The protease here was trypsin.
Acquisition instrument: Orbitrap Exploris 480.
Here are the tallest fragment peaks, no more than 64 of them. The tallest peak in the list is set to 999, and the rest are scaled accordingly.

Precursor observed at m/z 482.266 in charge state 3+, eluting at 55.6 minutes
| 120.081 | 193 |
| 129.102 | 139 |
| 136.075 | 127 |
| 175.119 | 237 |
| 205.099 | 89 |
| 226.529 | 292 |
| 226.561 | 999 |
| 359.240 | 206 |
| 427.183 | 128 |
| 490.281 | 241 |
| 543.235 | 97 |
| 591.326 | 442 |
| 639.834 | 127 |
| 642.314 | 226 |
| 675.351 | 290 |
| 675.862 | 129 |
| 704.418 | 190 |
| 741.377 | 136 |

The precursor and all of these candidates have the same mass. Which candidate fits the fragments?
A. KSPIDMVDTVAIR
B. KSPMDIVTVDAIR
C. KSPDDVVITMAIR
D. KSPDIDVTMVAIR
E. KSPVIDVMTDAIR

Choose C, KSPDDVVITMAIR.

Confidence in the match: 0.99
Marked peaks: y1 = 175.119, y3 = 359.240, y4 = 490.281, y5 = 591.326, y6 = 704.418, b5 = 543.235, b6 = 642.314, b7 = 741.377, int PDDV = 427.183